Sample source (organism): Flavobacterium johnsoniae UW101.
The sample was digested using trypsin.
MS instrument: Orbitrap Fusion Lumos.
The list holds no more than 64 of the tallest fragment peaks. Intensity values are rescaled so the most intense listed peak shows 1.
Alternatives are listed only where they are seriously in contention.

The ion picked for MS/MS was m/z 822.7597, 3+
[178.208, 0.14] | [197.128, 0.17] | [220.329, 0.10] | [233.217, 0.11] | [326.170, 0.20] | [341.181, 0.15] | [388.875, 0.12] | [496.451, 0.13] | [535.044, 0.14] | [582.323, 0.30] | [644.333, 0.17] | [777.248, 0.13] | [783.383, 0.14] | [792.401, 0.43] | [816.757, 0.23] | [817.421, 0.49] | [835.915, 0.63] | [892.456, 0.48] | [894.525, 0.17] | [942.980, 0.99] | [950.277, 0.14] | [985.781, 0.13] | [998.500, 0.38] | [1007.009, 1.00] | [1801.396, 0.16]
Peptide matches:
  (+26)-LGEKQTLSPAEQEEWNRVVAR | possible, 40%
  another sequence or form | possible, 60%
Marked peaks: 197.128 b2; 326.170 b3; 582.323 b5; 792.401 y13^2; 816.757 precursor-H2O^3; 835.915 y14^2; 892.456 y15^2; 942.980 y16^2; 998.500 y17-NH3^2; 1007.009 y17^2